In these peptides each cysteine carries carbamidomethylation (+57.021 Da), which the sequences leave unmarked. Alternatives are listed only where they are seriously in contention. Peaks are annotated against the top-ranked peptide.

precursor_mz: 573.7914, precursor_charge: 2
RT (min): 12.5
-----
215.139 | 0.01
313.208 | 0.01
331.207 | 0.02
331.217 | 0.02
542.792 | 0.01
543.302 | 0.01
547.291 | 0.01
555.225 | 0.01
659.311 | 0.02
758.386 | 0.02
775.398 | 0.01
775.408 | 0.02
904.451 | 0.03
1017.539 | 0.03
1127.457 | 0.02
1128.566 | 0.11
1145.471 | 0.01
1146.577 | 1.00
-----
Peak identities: {"a2+": 215.139, "y2-H2O+": 313.208, "y2+": 331.217, "y4+": 547.291, "y5-NH3+": 659.311, "y6-NH3+": 758.386, "y6+": 775.408, "y7+": 904.451, "y8+": 1017.539, "precursor+": 1146.577}
Best match: EIEVETDRR
P(correct): 90%
Mods: none | Formula: C46H79N15O19 | Mass error: +0.5 ppm | Share of listed intensity explained: 86% | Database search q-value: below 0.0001 | Residues whose order the peaks leave open: V4-E5, T6-D7

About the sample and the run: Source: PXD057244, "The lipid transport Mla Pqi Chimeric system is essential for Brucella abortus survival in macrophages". In terms of species, the sample is from Brucella abortus. Sample details: material: cell lysate; extract: Strep-tag affinity pull-down of MpcA (MagStrep XT beads). Proteolysis was carried out with trypsin. For these measurements the instrument was timsTOF Pro.